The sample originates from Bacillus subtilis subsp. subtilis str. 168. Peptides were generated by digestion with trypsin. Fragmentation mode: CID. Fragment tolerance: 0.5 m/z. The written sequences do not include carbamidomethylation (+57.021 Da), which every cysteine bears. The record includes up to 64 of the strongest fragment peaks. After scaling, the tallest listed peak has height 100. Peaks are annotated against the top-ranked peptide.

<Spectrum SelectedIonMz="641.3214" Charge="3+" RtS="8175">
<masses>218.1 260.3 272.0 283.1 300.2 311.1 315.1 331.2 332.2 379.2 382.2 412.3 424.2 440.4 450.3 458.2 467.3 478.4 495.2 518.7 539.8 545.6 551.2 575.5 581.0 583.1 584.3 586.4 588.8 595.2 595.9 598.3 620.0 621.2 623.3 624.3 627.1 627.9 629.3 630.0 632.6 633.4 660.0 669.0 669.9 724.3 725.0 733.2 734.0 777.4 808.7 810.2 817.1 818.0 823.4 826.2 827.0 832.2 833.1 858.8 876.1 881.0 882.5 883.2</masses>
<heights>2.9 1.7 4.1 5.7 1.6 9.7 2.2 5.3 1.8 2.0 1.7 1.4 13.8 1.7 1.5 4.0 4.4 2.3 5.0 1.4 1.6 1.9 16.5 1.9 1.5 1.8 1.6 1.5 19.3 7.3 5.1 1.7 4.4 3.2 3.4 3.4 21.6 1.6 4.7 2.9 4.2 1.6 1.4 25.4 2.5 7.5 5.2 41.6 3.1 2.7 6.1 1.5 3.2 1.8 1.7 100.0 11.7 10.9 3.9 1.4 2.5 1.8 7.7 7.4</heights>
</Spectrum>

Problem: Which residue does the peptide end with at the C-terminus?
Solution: Lysine, symbol K.

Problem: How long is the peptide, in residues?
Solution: A total of 15 residues.

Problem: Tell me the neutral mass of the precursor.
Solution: 1920.942 Da, where the mass equals 3 times (m/z − 1.00728).

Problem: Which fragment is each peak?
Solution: b2 (272.0), b3 (458.2), y4-NH3 (495.2), y13+++ (551.2), y14+++ (588.8), y10++ (595.2), y11++ (669.0), y12++ or b5 (733.2), y6 (777.4), y13++ (826.2), b13++ (832.2), y14++ (882.5)

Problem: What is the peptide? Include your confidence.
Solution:
- [+43.0058]-DIWQFGELLQHHDLK [probable]

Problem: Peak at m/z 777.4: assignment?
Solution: What appears at m/z 777.4 is y6, namely the last 6 residues (QHHDLK), charge 1+.

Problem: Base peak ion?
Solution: The ion observed at m/z 826.2 is y13++. It represents the last 13 residues (WQFGELLQHHDLK), charge 2+.

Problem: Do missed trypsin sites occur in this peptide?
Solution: Zero.